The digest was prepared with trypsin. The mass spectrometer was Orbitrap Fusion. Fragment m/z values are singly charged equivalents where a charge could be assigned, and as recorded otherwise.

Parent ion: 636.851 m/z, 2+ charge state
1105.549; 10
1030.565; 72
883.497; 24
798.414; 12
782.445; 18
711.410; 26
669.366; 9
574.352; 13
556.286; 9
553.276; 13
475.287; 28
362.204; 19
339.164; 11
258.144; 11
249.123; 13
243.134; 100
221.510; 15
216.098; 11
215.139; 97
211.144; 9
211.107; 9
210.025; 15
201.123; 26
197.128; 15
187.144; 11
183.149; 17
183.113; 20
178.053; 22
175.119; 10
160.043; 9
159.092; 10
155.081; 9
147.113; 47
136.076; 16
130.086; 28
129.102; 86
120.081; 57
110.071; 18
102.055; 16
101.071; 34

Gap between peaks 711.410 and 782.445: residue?
The match is alanine (A): gap 71.035, residue mass 71.037.

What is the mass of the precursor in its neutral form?
1271.687 Da, the result of (m/z minus 1.00728) times 2.

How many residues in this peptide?
Peptide length = 11 residues.

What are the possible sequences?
{"LEFTAHVLSQK": "99%"}

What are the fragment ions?
b2: 243.134
a2: 215.139
y1-H2O: 129.102
y9: 1030.565
imm F: 120.081
y1: 147.113
imm Q: 101.071
y1-NH3: 130.086
y4: 475.287
y6: 711.410
int. LS: 201.123
y8: 883.497
int. LS-H2O: 183.113
y3: 362.204
imm H: 110.071
y7: 782.445
imm E: 102.055
int. FT: 249.123
y5: 574.352
b7: 798.414
y2-NH3: 258.144
int. SQ: 216.098